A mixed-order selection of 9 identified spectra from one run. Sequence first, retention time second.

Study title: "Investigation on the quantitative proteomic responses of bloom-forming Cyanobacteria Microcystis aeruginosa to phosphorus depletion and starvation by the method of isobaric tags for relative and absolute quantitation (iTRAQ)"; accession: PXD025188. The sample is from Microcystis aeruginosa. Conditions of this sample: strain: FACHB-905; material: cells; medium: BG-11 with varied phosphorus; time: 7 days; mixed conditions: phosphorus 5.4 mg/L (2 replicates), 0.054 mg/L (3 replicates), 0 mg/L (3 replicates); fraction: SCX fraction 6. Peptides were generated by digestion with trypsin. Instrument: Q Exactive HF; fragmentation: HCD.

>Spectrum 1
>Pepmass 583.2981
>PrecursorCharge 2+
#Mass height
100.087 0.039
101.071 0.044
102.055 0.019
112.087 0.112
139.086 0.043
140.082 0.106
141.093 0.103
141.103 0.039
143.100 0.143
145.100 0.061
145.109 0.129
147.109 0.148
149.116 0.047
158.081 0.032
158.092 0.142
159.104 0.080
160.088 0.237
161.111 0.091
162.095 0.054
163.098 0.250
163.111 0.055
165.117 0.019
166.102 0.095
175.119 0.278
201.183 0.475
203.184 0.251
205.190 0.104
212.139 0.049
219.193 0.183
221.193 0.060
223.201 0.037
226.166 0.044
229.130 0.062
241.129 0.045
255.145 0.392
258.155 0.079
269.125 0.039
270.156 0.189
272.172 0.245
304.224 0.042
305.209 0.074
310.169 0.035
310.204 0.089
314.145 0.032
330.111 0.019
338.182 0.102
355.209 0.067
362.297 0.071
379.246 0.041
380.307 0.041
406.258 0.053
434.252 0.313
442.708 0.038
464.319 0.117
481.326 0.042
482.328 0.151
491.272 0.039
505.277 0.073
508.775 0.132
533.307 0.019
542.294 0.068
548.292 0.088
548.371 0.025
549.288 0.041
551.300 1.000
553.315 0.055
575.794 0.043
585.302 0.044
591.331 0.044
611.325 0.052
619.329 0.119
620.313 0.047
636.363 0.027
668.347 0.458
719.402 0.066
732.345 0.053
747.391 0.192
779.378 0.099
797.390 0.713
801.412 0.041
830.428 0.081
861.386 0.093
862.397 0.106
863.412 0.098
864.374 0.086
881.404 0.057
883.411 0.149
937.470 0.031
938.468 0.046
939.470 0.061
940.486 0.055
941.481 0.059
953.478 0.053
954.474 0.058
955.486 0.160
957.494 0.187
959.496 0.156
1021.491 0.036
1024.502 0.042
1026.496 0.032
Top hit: [iTRAQ8plex]-EGGAQM[Oxidation]PR
Estimated confidence: very high
Assignments:
p-CH4SO(2+): 551.300
y7-CH4SO: 668.347
y2-NH3: 255.145
b1: 434.252
y1: 175.119
y2: 272.172
b5: 747.391
y1-NH3: 158.092
b4: 619.329
imm(R-NH3): 112.087
b3: 548.292
b6-CH4SO: 830.428
tag ion: 305.209
y3-CH4SO: 355.209
a1: 406.258
y7: 732.345
y6-CH4SO: 611.325
imm(Q): 101.071
b2: 491.272
imm(E): 102.055
Recorded at 10.5 min

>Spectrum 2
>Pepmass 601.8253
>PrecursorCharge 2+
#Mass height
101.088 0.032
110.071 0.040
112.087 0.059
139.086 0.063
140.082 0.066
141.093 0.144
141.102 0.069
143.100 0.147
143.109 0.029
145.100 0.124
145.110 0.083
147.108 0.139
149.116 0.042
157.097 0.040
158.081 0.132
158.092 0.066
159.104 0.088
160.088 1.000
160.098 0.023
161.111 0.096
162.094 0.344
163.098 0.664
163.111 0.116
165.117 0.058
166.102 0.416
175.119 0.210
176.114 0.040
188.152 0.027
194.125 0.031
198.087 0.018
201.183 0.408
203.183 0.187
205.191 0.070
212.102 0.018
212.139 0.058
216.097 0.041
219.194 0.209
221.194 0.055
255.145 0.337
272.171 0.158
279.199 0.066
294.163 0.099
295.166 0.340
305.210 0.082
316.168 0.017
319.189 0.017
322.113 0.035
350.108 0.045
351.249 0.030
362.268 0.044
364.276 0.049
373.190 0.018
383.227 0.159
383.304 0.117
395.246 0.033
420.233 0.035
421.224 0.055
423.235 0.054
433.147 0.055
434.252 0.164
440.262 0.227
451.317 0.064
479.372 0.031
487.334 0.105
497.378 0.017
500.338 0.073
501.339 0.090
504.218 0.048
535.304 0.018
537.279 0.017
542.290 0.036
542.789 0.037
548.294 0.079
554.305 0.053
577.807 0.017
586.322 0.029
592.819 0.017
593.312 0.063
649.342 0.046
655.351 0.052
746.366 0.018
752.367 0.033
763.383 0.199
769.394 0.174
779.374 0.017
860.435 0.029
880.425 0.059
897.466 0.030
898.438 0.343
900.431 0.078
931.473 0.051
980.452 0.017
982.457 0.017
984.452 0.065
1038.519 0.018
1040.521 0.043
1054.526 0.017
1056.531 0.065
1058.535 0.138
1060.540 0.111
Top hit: [iTRAQ8plex]-ENTNPAPR
Estimated confidence: very high
Assignments:
y2-NH3: 255.145
y4: 440.262
y1: 175.119
b4: 763.383
y7: 769.394
b1: 434.252
y2: 272.171
tag ion: 305.210
b2: 548.294
y1-NH3: 158.092
p-NH3(2+): 593.312
imm(R-NH3): 112.087
y4-NH3: 423.235
y5: 554.305
y6: 655.351
b6: 931.473
b3: 649.342
y7-NH3: 752.367
b5: 860.435
b4-NH3: 746.366
y5-NH3: 537.279
p-H2O(2+): 592.819
Recorded at 11.6 min

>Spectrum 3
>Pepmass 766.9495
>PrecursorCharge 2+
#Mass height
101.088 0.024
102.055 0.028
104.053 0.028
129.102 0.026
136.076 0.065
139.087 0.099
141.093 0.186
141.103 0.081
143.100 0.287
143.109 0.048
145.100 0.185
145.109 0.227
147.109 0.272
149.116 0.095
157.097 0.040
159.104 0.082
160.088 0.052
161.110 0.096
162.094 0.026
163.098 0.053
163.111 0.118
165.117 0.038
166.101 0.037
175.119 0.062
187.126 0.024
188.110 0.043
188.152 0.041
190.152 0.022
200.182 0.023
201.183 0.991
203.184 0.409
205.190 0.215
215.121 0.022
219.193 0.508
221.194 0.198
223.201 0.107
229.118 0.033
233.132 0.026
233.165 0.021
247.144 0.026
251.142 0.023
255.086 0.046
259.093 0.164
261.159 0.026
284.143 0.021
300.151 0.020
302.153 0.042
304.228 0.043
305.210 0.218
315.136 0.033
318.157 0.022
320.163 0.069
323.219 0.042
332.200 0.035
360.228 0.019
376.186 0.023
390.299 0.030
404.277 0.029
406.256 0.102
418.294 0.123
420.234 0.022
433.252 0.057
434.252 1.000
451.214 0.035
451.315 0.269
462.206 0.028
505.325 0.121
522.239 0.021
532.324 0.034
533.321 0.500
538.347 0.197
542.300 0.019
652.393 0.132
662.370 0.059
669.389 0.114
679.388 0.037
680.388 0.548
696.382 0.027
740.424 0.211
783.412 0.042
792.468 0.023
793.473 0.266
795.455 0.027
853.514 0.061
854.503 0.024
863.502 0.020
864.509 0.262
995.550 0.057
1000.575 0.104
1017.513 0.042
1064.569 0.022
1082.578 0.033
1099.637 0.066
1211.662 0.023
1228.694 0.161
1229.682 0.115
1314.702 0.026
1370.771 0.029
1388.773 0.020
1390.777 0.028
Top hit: [iTRAQ8plex]-EVFIAMSK[iTRAQ8plex]
Estimated confidence: very high
Assignments:
b1: 434.252
b3: 680.388
b2: 533.321
y1: 451.315
b4: 793.473
b5: 864.509
tag ion: 305.210
y4: 740.424
y2: 538.347
a3: 652.393
a2: 505.325
y3: 669.389
y6: 1000.575
a1: 406.256
y7: 1099.637
y5: 853.514
b6: 995.550
b7: 1082.578
imm(M): 104.053
imm(E): 102.055
b7-H2O: 1064.569
int(VFI): 360.228
Recorded at 29.5 min

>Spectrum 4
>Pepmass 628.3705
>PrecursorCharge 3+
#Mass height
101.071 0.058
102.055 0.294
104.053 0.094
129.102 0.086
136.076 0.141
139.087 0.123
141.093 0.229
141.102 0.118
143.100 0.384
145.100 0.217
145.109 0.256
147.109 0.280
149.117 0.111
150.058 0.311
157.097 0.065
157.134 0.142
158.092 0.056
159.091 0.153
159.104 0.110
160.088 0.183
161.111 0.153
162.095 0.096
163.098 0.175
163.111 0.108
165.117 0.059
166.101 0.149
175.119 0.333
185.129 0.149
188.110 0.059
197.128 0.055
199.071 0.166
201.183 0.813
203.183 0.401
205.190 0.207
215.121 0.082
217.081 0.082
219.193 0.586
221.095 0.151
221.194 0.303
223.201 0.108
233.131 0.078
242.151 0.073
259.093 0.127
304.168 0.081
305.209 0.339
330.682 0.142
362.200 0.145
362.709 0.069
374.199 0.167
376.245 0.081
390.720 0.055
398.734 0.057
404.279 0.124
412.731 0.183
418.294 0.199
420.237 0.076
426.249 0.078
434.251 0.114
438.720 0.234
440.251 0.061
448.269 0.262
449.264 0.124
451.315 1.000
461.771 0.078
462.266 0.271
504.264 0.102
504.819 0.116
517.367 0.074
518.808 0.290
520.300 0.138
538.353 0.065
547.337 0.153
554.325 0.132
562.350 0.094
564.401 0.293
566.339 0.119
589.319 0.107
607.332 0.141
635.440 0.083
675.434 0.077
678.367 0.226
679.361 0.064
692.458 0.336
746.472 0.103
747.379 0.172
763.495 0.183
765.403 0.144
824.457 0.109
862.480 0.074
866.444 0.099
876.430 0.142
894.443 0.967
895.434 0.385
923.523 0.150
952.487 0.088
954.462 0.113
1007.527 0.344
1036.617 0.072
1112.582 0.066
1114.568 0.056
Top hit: [iTRAQ8plex]-GSASASEILAGALK[iTRAQ8plex]
Estimated confidence: very high
Assignments:
y1: 451.315
b7: 894.443
b8: 1007.527
tag ion: 305.209
y4: 692.458
imm(E): 102.055
y2: 564.401
b5: 678.367
y5: 763.495
b6: 765.403
b7-H2O: 876.430
b4: 607.332
b3: 520.300
b2: 449.264
b4-H2O: 589.319
y5-NH3: 746.472
a7: 866.444
y3: 635.440
y4-NH3: 675.434
int(LAG): 242.151
Recorded at 31.9 min

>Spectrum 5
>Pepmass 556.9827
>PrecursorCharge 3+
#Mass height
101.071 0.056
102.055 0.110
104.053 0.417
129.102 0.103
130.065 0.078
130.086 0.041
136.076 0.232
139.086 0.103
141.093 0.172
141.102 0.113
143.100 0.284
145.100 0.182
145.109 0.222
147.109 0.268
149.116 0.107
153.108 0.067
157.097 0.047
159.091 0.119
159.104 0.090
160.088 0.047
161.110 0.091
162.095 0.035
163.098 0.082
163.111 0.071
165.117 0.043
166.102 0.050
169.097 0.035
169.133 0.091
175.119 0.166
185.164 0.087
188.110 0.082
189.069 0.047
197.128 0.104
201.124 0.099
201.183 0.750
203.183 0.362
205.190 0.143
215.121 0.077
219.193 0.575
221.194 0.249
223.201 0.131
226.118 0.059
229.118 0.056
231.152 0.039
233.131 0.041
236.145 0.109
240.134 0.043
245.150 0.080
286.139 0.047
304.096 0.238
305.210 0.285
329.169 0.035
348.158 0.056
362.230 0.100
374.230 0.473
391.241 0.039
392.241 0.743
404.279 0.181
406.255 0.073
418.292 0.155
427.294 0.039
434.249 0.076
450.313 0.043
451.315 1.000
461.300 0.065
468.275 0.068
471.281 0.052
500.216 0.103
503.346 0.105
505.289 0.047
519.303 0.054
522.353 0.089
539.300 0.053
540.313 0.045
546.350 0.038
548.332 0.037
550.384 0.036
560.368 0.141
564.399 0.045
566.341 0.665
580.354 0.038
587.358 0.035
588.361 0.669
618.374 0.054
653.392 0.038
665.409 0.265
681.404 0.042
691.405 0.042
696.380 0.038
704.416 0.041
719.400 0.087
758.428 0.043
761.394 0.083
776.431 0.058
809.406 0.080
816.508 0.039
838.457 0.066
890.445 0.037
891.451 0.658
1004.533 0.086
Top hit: [iTRAQ8plex]-SPVMGDLVDK[iTRAQ8plex]
Estimated confidence: very high
Assignments:
y1: 451.315
b1: 392.241
b3: 588.361
y2: 566.341
b6: 891.451
imm(M): 104.053
tag ion: 305.210
y3: 665.409
int(MGD): 304.096
a3: 560.368
int(PVMGD): 500.216
b4: 719.400
b7: 1004.533
a2: 461.300
b2-H2O: 471.281
int(GDL): 286.139
a4: 691.405
y2-H2O: 548.332
Recorded at 26.5 min

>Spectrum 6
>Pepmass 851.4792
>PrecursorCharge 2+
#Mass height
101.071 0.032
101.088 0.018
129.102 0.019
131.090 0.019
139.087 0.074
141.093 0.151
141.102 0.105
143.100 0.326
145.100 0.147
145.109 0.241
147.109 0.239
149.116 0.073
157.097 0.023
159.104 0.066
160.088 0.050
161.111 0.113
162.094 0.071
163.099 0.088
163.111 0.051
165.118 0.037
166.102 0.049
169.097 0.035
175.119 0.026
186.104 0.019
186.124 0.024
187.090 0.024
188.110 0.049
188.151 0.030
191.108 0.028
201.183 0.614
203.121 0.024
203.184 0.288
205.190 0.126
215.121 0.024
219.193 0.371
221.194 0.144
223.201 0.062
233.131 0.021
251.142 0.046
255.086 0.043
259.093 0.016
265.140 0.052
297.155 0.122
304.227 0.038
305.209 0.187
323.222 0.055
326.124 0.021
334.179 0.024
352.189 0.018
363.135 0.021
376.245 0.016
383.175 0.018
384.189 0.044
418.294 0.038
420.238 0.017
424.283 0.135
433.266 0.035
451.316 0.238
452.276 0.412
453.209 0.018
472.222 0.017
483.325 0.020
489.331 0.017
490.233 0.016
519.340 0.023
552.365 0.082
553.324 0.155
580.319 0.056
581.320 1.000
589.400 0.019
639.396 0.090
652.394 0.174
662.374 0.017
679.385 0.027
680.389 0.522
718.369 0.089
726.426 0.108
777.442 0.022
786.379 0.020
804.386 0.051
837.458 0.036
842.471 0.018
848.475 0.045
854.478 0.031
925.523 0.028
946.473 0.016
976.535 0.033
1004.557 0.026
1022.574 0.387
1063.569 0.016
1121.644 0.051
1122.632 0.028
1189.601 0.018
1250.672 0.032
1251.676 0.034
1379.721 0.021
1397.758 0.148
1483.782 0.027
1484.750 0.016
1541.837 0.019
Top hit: [iTRAQ8plex]-FEVPAQSSTK[iTRAQ8plex]
Estimated confidence: very high
Assignments:
b2: 581.320
b3: 680.389
b1: 452.276
y7: 1022.574
y1: 451.316
tag ion: 305.209
a3: 652.394
a2: 553.324
a1: 424.283
int(PAQ): 297.155
y4: 726.426
int(PA-CO): 141.102
y3: 639.396
y2: 552.365
y8: 1121.644
b5: 848.475
int(PAQS): 384.189
y5-NH3: 837.458
int(PA): 169.097
y9 iso1: 1251.676
b6: 976.535
imm(Q): 101.071
y9: 1250.672
y5: 854.478
y6: 925.523
y7-H2O: 1004.557
b4: 777.442
p-H2O(2+): 842.471
b3-H2O: 662.374
b7: 1063.569
Recorded at 21.3 min

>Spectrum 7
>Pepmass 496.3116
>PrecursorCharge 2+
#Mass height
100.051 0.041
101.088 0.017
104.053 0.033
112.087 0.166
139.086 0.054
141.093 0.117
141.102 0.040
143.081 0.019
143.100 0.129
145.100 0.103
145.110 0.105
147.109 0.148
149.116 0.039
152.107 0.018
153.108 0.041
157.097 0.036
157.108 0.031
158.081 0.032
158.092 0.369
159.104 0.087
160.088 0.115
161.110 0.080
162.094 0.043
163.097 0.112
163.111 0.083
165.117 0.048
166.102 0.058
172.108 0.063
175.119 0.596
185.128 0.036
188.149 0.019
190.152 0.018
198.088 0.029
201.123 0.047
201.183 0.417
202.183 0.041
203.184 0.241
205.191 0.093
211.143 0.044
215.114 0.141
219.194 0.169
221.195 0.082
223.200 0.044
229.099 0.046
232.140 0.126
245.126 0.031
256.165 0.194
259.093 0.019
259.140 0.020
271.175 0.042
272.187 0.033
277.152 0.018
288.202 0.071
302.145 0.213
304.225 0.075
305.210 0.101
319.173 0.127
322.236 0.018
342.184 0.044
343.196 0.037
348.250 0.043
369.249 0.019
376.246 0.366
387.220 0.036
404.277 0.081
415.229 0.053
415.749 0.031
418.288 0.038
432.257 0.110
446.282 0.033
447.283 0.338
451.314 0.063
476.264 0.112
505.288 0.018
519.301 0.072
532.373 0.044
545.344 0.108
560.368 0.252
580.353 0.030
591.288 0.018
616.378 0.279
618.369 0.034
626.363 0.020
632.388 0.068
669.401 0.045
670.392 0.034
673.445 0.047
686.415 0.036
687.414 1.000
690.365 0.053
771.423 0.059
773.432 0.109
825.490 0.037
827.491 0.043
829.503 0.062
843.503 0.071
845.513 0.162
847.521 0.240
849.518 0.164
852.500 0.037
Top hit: [iTRAQ8plex]-AALLSGR
Estimated confidence: very high
Assignments:
y1: 175.119
y1-NH3: 158.092
b1: 376.246
b2: 447.283
y6: 616.378
b3: 560.368
y3-NH3: 302.145
imm(R-NH3): 112.087
y2-NH3: 215.114
y3: 319.173
y2: 232.140
y4: 432.257
y5: 545.344
y4-NH3: 415.229
b4: 673.445
a3: 532.373
a1: 348.250
y1-H2O: 157.108
Recorded at 22.2 min

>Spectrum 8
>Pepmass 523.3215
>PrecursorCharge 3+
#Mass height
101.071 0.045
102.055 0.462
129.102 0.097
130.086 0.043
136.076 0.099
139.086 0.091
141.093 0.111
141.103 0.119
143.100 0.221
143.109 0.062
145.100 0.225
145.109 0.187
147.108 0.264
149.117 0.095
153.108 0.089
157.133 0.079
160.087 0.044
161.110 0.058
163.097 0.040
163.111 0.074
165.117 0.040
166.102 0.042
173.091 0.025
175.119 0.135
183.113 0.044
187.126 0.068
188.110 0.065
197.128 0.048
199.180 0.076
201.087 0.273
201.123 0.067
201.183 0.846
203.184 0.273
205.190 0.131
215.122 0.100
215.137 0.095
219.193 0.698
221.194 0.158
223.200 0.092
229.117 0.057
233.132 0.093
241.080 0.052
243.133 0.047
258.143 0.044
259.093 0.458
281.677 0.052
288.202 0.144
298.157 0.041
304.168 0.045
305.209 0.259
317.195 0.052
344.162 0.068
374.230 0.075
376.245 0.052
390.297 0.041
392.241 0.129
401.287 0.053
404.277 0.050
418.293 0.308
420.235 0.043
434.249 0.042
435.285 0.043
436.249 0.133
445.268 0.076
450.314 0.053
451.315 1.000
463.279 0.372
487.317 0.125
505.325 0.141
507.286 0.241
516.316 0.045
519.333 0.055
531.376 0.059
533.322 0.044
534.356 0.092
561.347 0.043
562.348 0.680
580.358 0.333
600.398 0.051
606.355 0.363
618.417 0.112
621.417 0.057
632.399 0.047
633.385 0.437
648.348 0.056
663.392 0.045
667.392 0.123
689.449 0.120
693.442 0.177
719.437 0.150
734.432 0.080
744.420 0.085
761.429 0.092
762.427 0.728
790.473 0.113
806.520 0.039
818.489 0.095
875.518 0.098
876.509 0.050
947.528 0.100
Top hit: [iTRAQ8plex]-SAVAEILEK[iTRAQ8plex]
Estimated confidence: very high
Assignments:
y1: 451.315
b5: 762.427
b3: 562.348
imm(E): 102.055
b4: 633.385
b2: 463.279
y2: 580.358
tag ion: 305.209
y3: 693.442
b1: 392.241
b6: 875.518
a3: 534.356
b5-H2O: 744.420
a5: 734.432
b2-H2O: 445.268
y2-H2O(2+): 281.677
a2: 435.285
y4: 806.520
Recorded at 31.0 min

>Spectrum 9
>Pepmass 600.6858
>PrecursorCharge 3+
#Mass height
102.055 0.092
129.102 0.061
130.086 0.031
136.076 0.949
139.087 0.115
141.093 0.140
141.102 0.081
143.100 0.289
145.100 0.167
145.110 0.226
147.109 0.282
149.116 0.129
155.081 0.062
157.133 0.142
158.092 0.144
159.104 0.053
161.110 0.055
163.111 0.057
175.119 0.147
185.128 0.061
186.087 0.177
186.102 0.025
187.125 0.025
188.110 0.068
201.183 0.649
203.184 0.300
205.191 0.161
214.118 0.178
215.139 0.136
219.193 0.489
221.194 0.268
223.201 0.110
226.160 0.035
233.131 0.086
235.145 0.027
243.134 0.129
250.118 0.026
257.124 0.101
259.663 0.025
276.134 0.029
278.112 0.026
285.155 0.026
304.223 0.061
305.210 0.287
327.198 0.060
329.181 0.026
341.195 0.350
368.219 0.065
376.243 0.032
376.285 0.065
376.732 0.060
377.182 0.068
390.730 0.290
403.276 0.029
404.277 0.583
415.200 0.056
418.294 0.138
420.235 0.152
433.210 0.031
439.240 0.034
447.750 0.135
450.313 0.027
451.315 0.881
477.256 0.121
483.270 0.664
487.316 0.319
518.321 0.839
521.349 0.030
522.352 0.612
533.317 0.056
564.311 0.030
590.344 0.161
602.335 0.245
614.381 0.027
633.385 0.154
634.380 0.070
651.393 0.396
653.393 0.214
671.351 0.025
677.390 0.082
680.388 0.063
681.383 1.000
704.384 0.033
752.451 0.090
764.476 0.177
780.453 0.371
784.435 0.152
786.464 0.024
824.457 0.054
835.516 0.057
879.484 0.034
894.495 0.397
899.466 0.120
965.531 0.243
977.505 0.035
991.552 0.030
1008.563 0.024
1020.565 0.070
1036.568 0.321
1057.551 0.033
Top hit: [iTRAQ8plex]-VNYVNAAIEAK[iTRAQ8plex]
Estimated confidence: very high
Assignments:
b3: 681.383
imm(Y): 136.076
y1: 451.315
b2: 518.321
y2: 522.352
b1: 404.277
b5: 894.495
y3: 651.393
b4: 780.453
b7: 1036.568
tag ion: 305.210
b6: 965.531
a3: 653.393
int(VN): 214.118
int(NA): 186.087
y4: 764.476
y3-H2O: 633.385
int(NA-CO): 158.092
int(AI-CO): 157.133
int(IE-CO): 215.139
int(IE): 243.134
int(NAA): 257.124
imm(E): 102.055
a4: 752.451
int(NYV): 377.182
a1: 376.285
int(AI): 185.128
y5: 835.516
y1(2+): 226.160
int(VNA): 285.155
int(NY): 278.112
int(NY-CO): 250.118
Recorded at 30.0 min